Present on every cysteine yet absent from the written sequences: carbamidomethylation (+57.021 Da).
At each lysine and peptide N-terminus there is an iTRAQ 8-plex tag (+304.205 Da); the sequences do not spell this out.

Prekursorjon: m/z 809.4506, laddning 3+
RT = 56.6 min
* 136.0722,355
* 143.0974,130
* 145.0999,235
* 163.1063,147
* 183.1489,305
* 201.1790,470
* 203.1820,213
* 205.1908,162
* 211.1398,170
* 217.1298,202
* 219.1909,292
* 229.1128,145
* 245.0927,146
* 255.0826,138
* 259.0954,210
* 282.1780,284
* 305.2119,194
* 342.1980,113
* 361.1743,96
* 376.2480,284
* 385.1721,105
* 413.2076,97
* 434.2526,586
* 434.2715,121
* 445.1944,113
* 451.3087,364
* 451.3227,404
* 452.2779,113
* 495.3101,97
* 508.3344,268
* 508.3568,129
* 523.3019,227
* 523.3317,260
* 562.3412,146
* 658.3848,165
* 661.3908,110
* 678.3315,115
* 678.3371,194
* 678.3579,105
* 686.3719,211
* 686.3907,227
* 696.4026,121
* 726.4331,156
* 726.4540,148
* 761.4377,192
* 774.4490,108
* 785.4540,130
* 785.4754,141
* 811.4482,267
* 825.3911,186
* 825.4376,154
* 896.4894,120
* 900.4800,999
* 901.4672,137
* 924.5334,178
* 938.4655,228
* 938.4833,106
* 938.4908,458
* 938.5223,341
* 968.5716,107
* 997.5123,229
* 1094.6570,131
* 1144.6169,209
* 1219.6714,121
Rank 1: EPM[+15.9949]FIPIALGLLDSTGK, 0.99
Modified residues: oxidation on M3
Share of listed intensity explained: 21%
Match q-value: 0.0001
Precursor neutral mass: 2425.330 Da
Residues the ladder does not order: P2-M3, F4-I5, P6-A8, G10-L11, D13-T15
Assignments: 451.3227 = y1; 508.3344 = y2; 811.4482 = y5; 924.5334 = y6; 1094.6570 = y8; 434.2526 = b1; 678.3371 = b3; 938.4908 = b5; 1219.6714 = b8; 305.2119 = intact tag

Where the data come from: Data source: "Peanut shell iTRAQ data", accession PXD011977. The sample was taken from Arachis hypogaea. Experimental condition: run type: fraction series; material: shell; extract: high-pH reversed-phase peptide fraction; itraq channels: mixed treatment conditions. Enzyme used for proteolysis: trypsin. The peptides were measured on TripleTOF 5600.